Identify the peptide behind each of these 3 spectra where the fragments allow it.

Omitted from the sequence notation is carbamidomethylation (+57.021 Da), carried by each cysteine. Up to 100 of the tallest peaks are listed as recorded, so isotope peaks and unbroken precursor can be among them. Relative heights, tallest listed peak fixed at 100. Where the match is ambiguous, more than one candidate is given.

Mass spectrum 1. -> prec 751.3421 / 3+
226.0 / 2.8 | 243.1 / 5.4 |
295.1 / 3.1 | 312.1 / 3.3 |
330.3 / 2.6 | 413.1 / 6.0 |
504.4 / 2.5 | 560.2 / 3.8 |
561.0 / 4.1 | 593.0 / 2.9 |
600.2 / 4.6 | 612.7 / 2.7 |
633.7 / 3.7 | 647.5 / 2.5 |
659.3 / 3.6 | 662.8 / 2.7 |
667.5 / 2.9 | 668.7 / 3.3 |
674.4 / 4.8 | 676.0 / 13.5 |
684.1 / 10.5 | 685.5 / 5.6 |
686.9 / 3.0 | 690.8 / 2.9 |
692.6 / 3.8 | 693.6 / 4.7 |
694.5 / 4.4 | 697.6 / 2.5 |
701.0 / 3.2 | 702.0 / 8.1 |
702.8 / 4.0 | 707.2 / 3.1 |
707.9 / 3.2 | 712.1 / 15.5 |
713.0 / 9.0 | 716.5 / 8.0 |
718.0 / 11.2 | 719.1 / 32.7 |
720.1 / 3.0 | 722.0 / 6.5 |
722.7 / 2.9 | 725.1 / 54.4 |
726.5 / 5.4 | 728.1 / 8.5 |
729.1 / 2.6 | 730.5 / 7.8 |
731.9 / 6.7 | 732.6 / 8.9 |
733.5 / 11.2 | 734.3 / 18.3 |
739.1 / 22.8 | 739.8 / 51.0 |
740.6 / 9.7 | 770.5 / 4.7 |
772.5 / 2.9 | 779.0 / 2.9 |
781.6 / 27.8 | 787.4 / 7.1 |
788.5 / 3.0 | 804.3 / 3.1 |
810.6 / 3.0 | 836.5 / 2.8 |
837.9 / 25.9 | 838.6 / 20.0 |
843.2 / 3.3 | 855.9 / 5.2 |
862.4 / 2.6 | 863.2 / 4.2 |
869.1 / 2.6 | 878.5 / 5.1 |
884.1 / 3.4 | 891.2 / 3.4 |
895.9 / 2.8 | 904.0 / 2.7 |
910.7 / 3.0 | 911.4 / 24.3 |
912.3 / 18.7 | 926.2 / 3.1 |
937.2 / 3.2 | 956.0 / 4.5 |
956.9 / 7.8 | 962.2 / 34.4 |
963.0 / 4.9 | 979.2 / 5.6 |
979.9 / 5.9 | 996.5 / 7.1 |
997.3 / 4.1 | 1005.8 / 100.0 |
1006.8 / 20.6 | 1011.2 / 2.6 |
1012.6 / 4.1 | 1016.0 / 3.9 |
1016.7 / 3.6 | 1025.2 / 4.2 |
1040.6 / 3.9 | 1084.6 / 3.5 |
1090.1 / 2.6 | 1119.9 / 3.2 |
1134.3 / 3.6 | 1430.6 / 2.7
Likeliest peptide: NQSTFLLPSAYDSDKVS[Phospho]DGK (prob. 0.70); or NQSTFLLPS[Phospho]AYDSDKVSDGK (prob. 0.10); or NQSTFLLPSAYDS[Phospho]DKVSDGK (prob. 0.10)
Too few site-determining ions to place the modification firmly.
Fragment assignments (best match):
725.1: y13^2
781.6: y14^2
837.9: y15^2
911.4: y16^2
962.2: y17^2
1005.8: y18^2
243.1: b2
804.3: b7
884.1: b16^2
730.5: y7-98
732.6: y14-98^2
312.1: b3-18
676.0: y13-98^2 or y12^2
719.1: prec-98^3

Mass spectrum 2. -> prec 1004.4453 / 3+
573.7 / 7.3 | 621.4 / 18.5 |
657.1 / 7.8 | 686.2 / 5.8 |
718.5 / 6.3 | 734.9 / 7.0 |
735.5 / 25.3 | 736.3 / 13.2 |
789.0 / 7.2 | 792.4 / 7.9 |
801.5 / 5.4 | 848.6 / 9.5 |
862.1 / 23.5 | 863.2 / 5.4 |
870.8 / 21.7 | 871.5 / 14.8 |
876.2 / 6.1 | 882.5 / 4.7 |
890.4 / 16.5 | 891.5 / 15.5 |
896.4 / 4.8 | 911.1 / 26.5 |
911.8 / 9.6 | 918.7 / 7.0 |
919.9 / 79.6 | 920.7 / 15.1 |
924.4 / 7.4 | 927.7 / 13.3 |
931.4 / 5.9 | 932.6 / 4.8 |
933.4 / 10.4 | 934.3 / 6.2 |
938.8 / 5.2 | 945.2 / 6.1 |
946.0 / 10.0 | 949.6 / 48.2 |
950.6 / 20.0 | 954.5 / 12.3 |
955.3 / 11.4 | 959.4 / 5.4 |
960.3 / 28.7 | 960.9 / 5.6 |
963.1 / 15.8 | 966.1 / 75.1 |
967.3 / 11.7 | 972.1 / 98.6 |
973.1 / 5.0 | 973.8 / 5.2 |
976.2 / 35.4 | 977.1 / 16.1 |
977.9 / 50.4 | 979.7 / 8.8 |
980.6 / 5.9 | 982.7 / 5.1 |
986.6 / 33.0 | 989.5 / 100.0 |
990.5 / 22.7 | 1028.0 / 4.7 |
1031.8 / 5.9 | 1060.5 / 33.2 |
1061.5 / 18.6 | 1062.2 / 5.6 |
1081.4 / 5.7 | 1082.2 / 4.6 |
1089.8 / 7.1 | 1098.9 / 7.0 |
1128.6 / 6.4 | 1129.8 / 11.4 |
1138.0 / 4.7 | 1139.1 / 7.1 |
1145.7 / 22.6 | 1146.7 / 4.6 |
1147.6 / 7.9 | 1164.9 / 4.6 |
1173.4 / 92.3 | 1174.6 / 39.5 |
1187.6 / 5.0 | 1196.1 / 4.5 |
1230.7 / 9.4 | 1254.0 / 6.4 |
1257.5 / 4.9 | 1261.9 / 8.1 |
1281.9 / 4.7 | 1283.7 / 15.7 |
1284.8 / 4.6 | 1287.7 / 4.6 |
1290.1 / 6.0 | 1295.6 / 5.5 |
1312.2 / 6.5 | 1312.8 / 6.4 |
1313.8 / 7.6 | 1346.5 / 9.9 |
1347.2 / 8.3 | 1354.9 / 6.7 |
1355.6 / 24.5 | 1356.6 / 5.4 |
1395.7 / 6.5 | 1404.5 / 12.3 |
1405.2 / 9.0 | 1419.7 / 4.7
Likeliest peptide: KDEEDTTAVAIGGSAS[Phospho]SS[Phospho]PVTLNGGGFVGK (prob. 0.45); or KDEEDTTAVAIGGSASS[Phospho]S[Phospho]PVTLNGGGFVGK (prob. 0.20); or KDEEDTTAVAIGGS[Phospho]ASSS[Phospho]PVTLNGGGFVGK (prob. 0.20); or KDEEDTTAVAIGGSAS[Phospho]S[Phospho]SPVTLNGGGFVGK (prob. 0.10)
Too few site-determining ions to place the modification firmly.
From protein: Serine/threonine-protein kinase 52 (CBC2, Q9FGB1)
Protein positions: 39-68
Fragment assignments (best match):
621.4: y7
735.5: y8
848.6: y9
949.6: y10
1145.7: y12
1312.8: y13
919.9: y19^2
976.2: y20^2
890.4: b8
989.5: b9
1060.5: b10
1230.7: b12
1287.7: b13
1196.1: b23^2
1404.5: b28^2
1295.6: y13-17
734.9: y15-98^2
911.1: y19-18^2
927.7: y20-98^2
963.1: y21-98^2
972.1: prec-98^3
736.3: y8+i
950.6: y10+i
990.5: b9+i
1146.7: y12+i

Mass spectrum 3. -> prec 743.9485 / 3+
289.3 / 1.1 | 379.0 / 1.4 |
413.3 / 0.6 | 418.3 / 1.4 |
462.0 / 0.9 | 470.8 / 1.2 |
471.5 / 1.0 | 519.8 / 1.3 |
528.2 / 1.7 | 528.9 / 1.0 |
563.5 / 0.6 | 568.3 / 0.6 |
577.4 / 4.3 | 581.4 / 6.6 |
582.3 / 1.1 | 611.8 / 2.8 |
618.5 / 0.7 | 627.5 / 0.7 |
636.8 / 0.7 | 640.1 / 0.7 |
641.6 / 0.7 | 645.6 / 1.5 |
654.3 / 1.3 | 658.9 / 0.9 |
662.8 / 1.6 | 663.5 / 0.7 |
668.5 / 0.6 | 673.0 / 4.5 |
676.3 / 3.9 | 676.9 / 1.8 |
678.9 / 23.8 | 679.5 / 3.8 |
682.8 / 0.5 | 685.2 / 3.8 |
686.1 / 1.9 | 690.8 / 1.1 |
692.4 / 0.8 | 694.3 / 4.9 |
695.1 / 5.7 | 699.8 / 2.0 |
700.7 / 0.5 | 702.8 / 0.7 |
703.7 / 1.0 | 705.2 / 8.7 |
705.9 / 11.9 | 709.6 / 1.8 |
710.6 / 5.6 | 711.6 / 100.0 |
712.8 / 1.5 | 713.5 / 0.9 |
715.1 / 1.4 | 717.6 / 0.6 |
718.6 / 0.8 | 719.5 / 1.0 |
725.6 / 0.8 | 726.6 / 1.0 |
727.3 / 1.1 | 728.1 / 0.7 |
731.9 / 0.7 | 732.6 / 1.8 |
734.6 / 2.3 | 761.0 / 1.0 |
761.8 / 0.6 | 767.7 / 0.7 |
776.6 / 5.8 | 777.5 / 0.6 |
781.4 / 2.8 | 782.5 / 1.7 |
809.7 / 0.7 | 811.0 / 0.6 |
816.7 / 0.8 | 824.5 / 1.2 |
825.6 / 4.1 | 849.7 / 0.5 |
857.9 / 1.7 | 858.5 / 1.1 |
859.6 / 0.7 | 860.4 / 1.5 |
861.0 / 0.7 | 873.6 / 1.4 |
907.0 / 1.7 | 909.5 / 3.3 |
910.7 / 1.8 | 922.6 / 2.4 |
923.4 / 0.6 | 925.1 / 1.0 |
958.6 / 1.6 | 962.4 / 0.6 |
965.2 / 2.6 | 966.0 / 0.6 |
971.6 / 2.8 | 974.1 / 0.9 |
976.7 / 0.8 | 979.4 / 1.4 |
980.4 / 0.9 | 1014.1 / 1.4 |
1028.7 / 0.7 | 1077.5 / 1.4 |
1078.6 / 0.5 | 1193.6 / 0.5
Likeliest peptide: GKEVARDS[Phospho]DDS[Phospho]EAEYENR (prob. 0.99)
Mods: phosphorylation on S8 and phosphorylation on S11
Monoisotopic mass: 2228.8260 Da
Bonds covered: 5 of 17
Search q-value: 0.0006
Fragment assignments:
581.4: y4
710.6: y5
781.4: y6
577.4: b10^2
971.6: b16^2
611.8: b11-98^2
676.3: b12-98^2
776.6: b14-98^2
922.6: b16-98^2
711.6: prec-98^3
582.3: y4+i
782.5: y6+i

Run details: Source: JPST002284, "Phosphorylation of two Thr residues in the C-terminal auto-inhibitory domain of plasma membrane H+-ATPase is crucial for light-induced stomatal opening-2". The origin of the sample is Arabidopsis thaliana. Guard cell protoplasts, TCA precipitation, urea lysis, reduction/alkylation, Lys-C/trypsin digestion, HAMMOC titania phosphopeptide enrichment, nanoLC C18 (80 min gradient), LTQ-Orbitrap DDA. Digestion of the proteins employed trypsin. Run on LTQ Orbitrap. The fragment scans are low resolution (about ±0.5 m/z).